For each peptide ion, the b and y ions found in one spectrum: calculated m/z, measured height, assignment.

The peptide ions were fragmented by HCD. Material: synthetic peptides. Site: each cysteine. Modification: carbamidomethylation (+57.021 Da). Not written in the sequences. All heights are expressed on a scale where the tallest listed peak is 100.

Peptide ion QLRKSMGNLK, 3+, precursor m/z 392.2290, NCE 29
147.113, int 100 <y1>
216.134, int 10 <y4++>
260.197, int 21 <y2>
281.655, int 3 <y5++>
374.240, int 3 <y3>
398.251, int 11 <b3>
431.261, int 55 <y4>
458.245, int 11 <b8++>
467.269, int 12 <y8++>
514.787, int 16 <b9++>
523.811, int 40 <y9++>
526.346, int 10 <b4>
562.302, int 36 <y5>
649.334, int 14 <y6>
915.483, int 4 <b8>

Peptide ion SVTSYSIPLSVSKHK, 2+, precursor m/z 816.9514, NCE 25
147.113, int 12 <y1>
187.108, int 11 <b2>
284.172, int 6 <y2>
288.155, int 9 <b3>
499.299, int 7 <y4>
625.283, int 8 <b6>
673.377, int 7 <y12++>
685.399, int 6 <y6>
723.901, int 29 <y13++>
895.536, int 100 <y8>
1008.620, int 16 <y9>
1095.652, int 30 <y10>
1258.715, int 9 <y11>
1345.747, int 7 <y12>
1446.795, int 6 <y13>

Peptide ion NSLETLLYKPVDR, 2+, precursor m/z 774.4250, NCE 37
175.119, int 68 <y1>
202.082, int 50 <b2>
290.146, int 5 <y2>
315.166, int 46 <b3>
389.214, int 5 <y3>
389.216, int 5 <y6++>
444.209, int 11 <b4>
445.758, int 4 <y7++>
486.267, int 84 <y4>
502.300, int 5 <y8++>
545.257, int 8 <b5>
552.824, int 6 <y9++>
614.362, int 45 <y5>
617.346, int 3 <y10++>
658.341, int 4 <b6>
673.888, int 3 <y11++>
717.404, int 4 <y12++>
777.425, int 100 <y6>
890.509, int 94 <y7>
1003.594, int 47 <y8>
1104.641, int 66 <y9>
1233.684, int 52 <y10>
1346.768, int 9 <y11>
1433.800, int 1 <y12>

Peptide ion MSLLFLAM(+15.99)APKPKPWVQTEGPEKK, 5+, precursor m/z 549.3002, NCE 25
147.113, int 3 <y1>
219.080, int 29 <b2>
251.155, int 4 <y4++>
275.208, int 5 <y2>
279.666, int 11 <y5++>
332.164, int 20 <b3>
433.563, int 1 <y11+++>
445.248, int 8 <b4>
501.303, int 3 <y4>
558.325, int 11 <y5>
583.661, int 5 <y15+++>
592.316, int 3 <b5>
607.340, int 3 <y16+++>
649.841, int 5 <y11++>
652.360, int 4 <b17+++>
656.352, int 12 <y17+++>
680.031, int 60 <y18+++>
687.367, int 4 <y6>
705.400, int 3 <b6>
717.726, int 70 <y19+++>
762.414, int 5 <y13++>
766.749, int 100 <y20+++>
788.415, int 3 <y7>
804.443, int 56 <y21+++>
874.988, int 4 <y15++>

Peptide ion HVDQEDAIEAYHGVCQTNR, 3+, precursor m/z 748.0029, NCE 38
175.119, int 14 <y1>
237.135, int 53 <b2>
289.162, int 5 <y2>
352.162, int 10 <b3>
362.648, int 3 <b6++>
390.210, int 7 <y3>
398.167, int 6 <b7++>
454.709, int 1 <b8++>
480.220, int 7 <b4>
486.227, int 27 <y8++>
518.268, int 7 <y4>
567.759, int 1 <y9++>
603.278, int 3 <y10++>
609.263, int 7 <b5>
667.799, int 5 <y11++>
678.299, int 29 <y5>
724.290, int 19 <b6>
733.321, int 3 <b13++>
759.860, int 4 <y13++>
777.367, int 17 <y6>
795.327, int 41 <b7>
817.373, int 8 <y14++>
834.389, int 100 <y7>
881.894, int 1 <y15++>
908.411, int 17 <b8>
971.448, int 49 <y8>
1003.437, int 2 <y17++>
1037.453, int 11 <b9>
1108.491, int 10 <b10>
1134.511, int 21 <y9>
1205.548, int 17 <y10>
1271.554, int 4 <b11>
1334.591, int 18 <y11>
1447.675, int 4 <y12>
1518.712, int 1 <y13>
1633.739, int 1 <y14>

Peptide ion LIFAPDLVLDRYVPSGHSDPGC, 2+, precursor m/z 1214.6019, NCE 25
179.048, int 4 <y1>
227.175, int 15 <b2>
236.070, int 4 <y2>
333.123, int 67 <y3>
374.244, int 26 <b3>
445.281, int 11 <b4>
448.150, int 8 <y4>
535.182, int 3 <y5>
657.361, int 6 <b6>
672.241, int 8 <y6>
729.262, int 7 <y7>
816.294, int 3 <y8>
869.513, int 6 <b8>
886.425, int 8 <y16++>
913.347, int 100 <y9>
947.515, int 6 <b17++>
991.031, int 7 <b18++>
992.465, int 23 <y18++>
1012.415, int 5 <y10>
1027.984, int 17 <y19++>
1048.544, int 58 <b19++>
1097.071, int 4 <b20++>
1101.518, int 13 <y20++>
1125.581, int 5 <b21++>
1331.580, int 12 <y12>
1446.607, int 3 <y13>
1515.857, int 64 <b13>
1559.691, int 4 <y14>
1658.759, int 3 <y15>
1756.963, int 4 <b16>
1771.843, int 3 <y16>
1894.022, int 3 <b17>
1983.923, int 10 <y18>

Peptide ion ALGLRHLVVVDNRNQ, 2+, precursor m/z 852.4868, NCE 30
147.076, int 11 <y1>
242.150, int 3 <b3>
261.119, int 3 <y2>
430.777, int 4 <b8++>
511.335, int 9 <b5>
531.263, int 100 <y4>
646.290, int 6 <y5>
722.431, int 15 <b13++>
760.426, int 3 <y13++>
779.452, int 15 <b14++>
860.547, int 4 <b8>
943.496, int 9 <y8>
959.615, int 7 <b9>
1058.683, int 5 <b10>
1173.710, int 71 <b11>
1193.639, int 9 <y10>

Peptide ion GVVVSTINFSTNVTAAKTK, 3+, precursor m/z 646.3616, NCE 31
147.113, int 25 <y1>
157.097, int 54 <b2>
248.160, int 27 <y2>
256.166, int 100 <b3>
355.234, int 12 <b4>
376.255, int 16 <y3>
442.266, int 9 <b5>
447.293, int 15 <y4>
510.788, int 4 <y10++>
518.330, int 13 <y5>
584.322, int 11 <y11++>
619.377, int 33 <y6>
641.344, int 42 <y12++>
697.886, int 36 <y13++>
718.446, int 9 <y7>
748.409, int 25 <y14++>
791.925, int 86 <y15++>
832.489, int 17 <y8>
841.460, int 43 <y16++>
890.994, int 18 <y17++>
917.509, int 3 <b9>
933.536, int 24 <y9>
1020.568, int 54 <y10>
1167.637, int 31 <y11>
1281.680, int 40 <y12>
1582.844, int 3 <y15>

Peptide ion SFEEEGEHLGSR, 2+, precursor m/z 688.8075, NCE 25
175.119, int 19 <y1>
235.108, int 60 <b2>
262.151, int 7 <y2>
319.172, int 59 <y3>
364.150, int 32 <b3>
378.193, int 3 <y7++>
432.257, int 32 <y4>
442.715, int 10 <y8++>
493.193, int 22 <b4>
507.236, int 29 <y9++>
569.315, int 45 <y5>
571.757, int 100 <y10++>
622.235, int 12 <b5>
645.291, int 28 <y11++>
679.257, int 4 <b6>
698.358, int 16 <y6>
755.379, int 86 <y7>
808.300, int 7 <b7>
884.422, int 51 <y8>
945.358, int 19 <b8>
1013.465, int 48 <y9>
1058.443, int 23 <b9>
1115.464, int 3 <b10>
1142.507, int 44 <y10>

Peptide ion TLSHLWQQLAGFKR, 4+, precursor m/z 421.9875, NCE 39
175.119, int 60 <y1>
215.139, int 6 <b2>
225.645, int 3 <y3++>
254.156, int 11 <y4++>
289.674, int 13 <y5++>
303.214, int 12 <y2>
346.216, int 2 <y6++>
369.700, int 2 <b6++>
433.730, int 2 <b7++>
439.230, int 4 <b4>
450.282, int 9 <y3>
507.304, int 72 <y4>
552.314, int 4 <b5>
578.341, int 100 <y5>
691.425, int 31 <y6>
738.393, int 2 <b6>
819.484, int 11 <y7>
866.452, int 2 <b7>
947.542, int 5 <y8>

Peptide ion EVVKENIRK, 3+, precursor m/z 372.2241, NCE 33
147.113, int 27 <y1>
303.214, int 16 <y2>
330.195, int 16 <y5++>
394.243, int 59 <y6++>
416.298, int 17 <y3>
443.777, int 18 <y7++>
530.341, int 27 <y4>
659.383, int 100 <y5>
787.478, int 19 <y6>